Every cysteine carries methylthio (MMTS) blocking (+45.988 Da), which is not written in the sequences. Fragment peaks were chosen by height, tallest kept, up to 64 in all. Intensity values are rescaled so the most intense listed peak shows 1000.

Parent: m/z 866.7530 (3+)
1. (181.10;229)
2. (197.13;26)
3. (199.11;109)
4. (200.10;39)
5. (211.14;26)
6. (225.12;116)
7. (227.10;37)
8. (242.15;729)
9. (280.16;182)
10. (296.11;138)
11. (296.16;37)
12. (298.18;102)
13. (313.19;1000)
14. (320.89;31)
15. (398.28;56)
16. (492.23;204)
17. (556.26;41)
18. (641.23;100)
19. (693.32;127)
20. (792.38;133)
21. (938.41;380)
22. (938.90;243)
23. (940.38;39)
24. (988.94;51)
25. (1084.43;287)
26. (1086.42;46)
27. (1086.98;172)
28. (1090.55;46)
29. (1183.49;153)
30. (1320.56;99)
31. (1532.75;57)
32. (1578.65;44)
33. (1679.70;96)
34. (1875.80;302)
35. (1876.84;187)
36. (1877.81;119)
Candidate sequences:
1. IQALPTVPVTEEHVGSGLECPVCK, 99%
Modified residues: only the fixed ones; Theoretical neutral mass: 2597.2362 Da; Precursor mass error: +0.4 ppm; Backbone bonds with an ion: 13 of 23; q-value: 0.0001; Protein: E3 ubiquitin-protein ligase RNF126 (RNF126, Q9BV68); Species: Homo sapiens; Residues the ladder does not order: I1-Q2, P5-V7, P8-V9, G15-S16, G17-E19, P21-V22, C23-K24
Matched peaks:
181.10  int. PT-H2O
197.13  int. VP
199.11  int. PT
200.10  int. QA
211.14  int. LP
225.12  b2-NH3
242.15  b2
280.16  int. PTV-H2O
296.11  y2
296.16  b3-NH3
298.18  int. PTV
313.19  b3
492.23  y4
556.26  int. PVTEE
641.23  y5
693.32  int. PVTEEH
938.41  y17^2
940.38  y8
1084.43  y10
1086.98  y20^2
1183.49  y11
1320.56  y12
1578.65  y14
1679.70  y15
1875.80  y17

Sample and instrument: The sample was sourced from Homo sapiens. Enzyme: trypsin. Fragmentation by HCD; spectra measured on Q Exactive.